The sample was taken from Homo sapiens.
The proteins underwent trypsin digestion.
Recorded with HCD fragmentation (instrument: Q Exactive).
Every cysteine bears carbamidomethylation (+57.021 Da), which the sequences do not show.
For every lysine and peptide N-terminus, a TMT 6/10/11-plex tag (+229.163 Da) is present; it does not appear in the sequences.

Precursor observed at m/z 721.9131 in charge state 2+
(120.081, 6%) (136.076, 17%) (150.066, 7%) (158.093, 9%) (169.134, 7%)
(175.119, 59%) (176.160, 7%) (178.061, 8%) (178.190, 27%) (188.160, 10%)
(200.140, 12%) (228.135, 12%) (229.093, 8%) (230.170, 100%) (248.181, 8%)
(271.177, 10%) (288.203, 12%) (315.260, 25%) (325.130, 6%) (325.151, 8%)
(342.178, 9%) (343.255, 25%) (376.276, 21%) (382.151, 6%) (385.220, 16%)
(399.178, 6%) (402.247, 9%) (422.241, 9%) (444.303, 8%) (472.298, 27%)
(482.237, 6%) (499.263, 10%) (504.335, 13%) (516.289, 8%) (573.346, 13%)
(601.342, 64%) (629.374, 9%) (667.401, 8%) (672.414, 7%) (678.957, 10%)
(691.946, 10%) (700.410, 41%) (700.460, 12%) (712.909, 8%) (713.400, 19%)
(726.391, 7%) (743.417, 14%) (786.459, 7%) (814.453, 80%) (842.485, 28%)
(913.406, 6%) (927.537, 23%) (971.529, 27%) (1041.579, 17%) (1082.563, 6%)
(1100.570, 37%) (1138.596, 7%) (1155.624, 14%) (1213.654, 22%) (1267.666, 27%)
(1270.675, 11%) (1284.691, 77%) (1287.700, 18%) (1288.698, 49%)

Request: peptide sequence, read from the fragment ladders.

The 2+ precursor ion, m/z 721.9131, has neutral mass 1441.812 Da.

Starting from water plus a proton (19.018), the y series reads from the C-terminus:
y1 175.119: +156.101 = R
y2 288.203: +113.084 = L/I
y3 402.247: +114.044 = N
y4 516.289: +114.042 = N
y5 629.374: +113.085 = L/I
y6 743.417: +114.043 = N
y7 842.485: +99.068 = V
y8 971.529: +129.044 = E
y9 1100.570: +129.041 = E
Spacing between the final y ion and MH+: 342.25 = L/I with the terminal +229.16

The b-ion series, read from the N-terminus, with a start of 1.007 (one proton):
b1 343.255: +342.248 = L/I with the terminal +229.16
b2 472.298: +129.043 = E
b3 601.342: +129.044 = E
b4 700.410: +99.068 = V
b5 814.453: +114.043 = N
b6 927.537: +113.084 = L/I
b7 1041.579: +114.042 = N
b8 1155.624: +114.045 = N
Gap from the last b ion to MH+ - H2O: 269.18 = maybe L/I + R; order not shown

The match is LEEVNLNNIR (calculated mass 1441.809 Da). The mass differences alone cannot distinguish L from I.

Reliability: confident
Marked peaks: 175.119 y1, 288.203 y2, 402.247 y3, 516.289 y4, 629.374 y5, 743.417 y6, 842.485 y7, 971.529 y8, 1100.570 y9, 343.255 b1, 472.298 b2, 601.342 b3, 700.410 b4, 814.453 b5, 927.537 b6, 1041.579 b7, 1155.624 b8, 158.093 y1-NH3, 271.177 y2-NH3, 385.220 y3-NH3, 499.263 y4-NH3, 726.391 y6-NH3, 1082.563 y9-H2O, 1138.596 b8-NH3, 315.260 a1, 444.303 a2, 573.346 a3, 672.414 a4, 786.459 a5, 712.909 parent-H2O++, 713.400 parent-NH3++, 200.140 internal NL-CO, 228.135 internal NL, 229.093 internal NN, 342.178 internal NLN, 230.170 whole tag